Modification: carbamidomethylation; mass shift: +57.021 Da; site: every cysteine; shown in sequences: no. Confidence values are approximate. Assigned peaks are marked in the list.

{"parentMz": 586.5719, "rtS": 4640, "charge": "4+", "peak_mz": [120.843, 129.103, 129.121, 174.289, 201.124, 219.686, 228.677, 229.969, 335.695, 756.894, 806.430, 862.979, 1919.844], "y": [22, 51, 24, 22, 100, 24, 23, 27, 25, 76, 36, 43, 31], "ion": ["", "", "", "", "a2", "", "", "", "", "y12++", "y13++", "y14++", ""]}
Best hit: DIVYKLVPDLQDNEIKRER
Probability: 60%
Runners-up: another sequence or form, probability 40%
Precursor neutral mass: 2342.258 Da

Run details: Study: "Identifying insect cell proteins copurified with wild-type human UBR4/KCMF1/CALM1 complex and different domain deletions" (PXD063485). This sample is of Trichoplusia ni origin. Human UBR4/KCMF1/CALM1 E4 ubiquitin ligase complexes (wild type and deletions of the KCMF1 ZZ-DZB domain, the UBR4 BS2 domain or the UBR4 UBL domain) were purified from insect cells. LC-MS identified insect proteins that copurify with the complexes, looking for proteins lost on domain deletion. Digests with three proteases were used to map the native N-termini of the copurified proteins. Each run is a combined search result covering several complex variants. Recorded for this sample: strain: High Five cells; material: purified recombinant human UBR4/KCMF1/CALM1 complex with copurified insect proteins; extract: HisTrap affinity and size-exclusion purification. The proteins had been digested by Asp-N. Tandem mass spectra were obtained on Orbitrap Exploris 480 by means of HCD fragmentation.